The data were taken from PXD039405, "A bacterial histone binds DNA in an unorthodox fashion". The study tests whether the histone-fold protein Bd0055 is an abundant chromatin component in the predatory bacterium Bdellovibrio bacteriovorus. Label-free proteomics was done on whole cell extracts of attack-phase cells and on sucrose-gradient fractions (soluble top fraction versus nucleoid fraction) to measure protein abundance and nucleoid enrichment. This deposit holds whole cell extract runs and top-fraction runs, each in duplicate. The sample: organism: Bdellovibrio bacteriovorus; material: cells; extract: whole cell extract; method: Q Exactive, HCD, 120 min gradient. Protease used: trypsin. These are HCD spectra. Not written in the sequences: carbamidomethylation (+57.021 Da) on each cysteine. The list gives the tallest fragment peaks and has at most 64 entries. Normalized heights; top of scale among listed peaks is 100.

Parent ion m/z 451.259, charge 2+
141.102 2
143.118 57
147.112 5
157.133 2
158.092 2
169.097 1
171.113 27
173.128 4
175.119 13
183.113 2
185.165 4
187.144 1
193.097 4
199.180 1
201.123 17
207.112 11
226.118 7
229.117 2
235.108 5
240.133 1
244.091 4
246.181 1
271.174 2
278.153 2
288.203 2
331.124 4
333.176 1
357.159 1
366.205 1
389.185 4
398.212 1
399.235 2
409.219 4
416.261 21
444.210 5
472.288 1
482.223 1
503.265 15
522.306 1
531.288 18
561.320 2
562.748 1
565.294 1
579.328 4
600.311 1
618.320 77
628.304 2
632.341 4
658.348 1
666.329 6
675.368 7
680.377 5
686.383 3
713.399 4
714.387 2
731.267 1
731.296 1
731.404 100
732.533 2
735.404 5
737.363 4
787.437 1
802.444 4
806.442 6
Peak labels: {"143.118": "a2", "158.092": "y1-NH3", "171.113": "b2", "173.128": "int. LS-CO", "175.119": "y1", "183.113": "int. LS-H2O", "201.123": "int. LS", "244.091": "int. DQ", "271.174": "y2-NH3", "288.203": "y2", "331.124": "int. SDQ", "366.205": "y6++", "399.235": "y3-NH3", "416.261": "y3", "444.210": "int. LSDQ", "531.288": "y4", "600.311": "y5-H2O", "618.320": "y5", "713.399": "y6-H2O", "731.404": "y6"}
Sequence: AVLSDQIR
Assignment confidence: almost certain
Close rivals: none close
Modified residues: none
Monoisotopic mass: 900.5029 Da
Bond coverage: 6 of 7
Measured neutral mass: 900.503 Da
Order not shown by the fragments: A1-V2